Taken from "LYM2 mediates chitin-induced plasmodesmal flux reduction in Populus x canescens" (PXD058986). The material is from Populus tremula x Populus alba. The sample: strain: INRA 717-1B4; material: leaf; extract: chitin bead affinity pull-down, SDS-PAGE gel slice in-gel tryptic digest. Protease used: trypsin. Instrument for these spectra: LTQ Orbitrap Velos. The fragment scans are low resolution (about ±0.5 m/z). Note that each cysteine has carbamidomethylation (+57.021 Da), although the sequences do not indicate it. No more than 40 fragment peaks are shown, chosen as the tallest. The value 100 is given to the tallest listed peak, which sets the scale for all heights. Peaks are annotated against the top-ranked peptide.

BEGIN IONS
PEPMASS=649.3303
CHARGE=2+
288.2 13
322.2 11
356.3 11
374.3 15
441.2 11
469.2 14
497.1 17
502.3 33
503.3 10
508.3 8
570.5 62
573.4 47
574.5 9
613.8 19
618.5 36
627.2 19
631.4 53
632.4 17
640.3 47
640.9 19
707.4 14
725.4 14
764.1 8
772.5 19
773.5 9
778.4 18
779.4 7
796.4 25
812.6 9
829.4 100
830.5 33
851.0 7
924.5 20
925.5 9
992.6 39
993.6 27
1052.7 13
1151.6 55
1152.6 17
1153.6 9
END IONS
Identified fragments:
mz,ion
829.4,y8
570.5,y10++
1151.6,b11
573.4,y5
640.3,p-H2O++
992.6,y9
830.5,y8 M+1
502.3,y4
993.6,y9 M+1
796.4,b8
924.5,b9
772.5,y7
778.4,b8-H2O
1152.6,b11 M+1
497.1,y9++
374.3,y3
707.4,b7-H2O
725.4,b7
469.2,b4
288.2,b3-H2O
1052.7,b10
441.2,a4
356.3,y3-H2O
503.3,y4 M+1
925.5,b9 M+1
773.5,y7 M+1
574.5,y5 M+1
508.3,b5-H2O
ID: GTFYGQAAQQVK (prob. 99%)
Precursor mass error: -0.2 ppm
Bonds covered: 9 of 11
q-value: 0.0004
Neutral mass: 1296.646 Da